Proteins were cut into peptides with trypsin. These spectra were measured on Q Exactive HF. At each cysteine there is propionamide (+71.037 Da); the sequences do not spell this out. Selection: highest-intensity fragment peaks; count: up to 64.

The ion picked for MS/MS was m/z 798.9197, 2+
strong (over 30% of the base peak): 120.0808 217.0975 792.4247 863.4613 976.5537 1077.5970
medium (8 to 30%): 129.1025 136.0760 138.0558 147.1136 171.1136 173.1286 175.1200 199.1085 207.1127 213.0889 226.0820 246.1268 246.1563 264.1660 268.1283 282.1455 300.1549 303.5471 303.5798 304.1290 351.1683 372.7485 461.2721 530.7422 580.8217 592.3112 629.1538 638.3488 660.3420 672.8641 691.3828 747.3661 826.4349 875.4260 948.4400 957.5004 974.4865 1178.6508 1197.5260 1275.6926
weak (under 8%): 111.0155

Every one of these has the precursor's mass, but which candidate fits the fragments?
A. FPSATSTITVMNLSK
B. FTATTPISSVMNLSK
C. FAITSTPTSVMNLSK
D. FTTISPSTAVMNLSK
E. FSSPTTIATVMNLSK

The answer is E.

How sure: firm, 99%
Peak identities: 863.4613 [y8], 120.0808 [imm(F)], 792.4247 [y7], 1077.5970 [y10], 976.5537 [y9], 217.0975 [b2-H2O], 592.3112 [y5], 1178.6508 [y11], 282.1455 [int PTT-H2O], 638.3488 [y12++], 1275.6926 [y12], 207.1127 [a2], 147.1136 [y1], 199.1085 [int PT], 304.1290 [b3-H2O], 691.3828 [y6], 300.1549 [int PTT], 461.2721 [y4], 171.1136 [int PT-CO], 129.1025 [y1-H2O], 580.8217 [y11-H2O++], 672.8641 [y13-H2O++]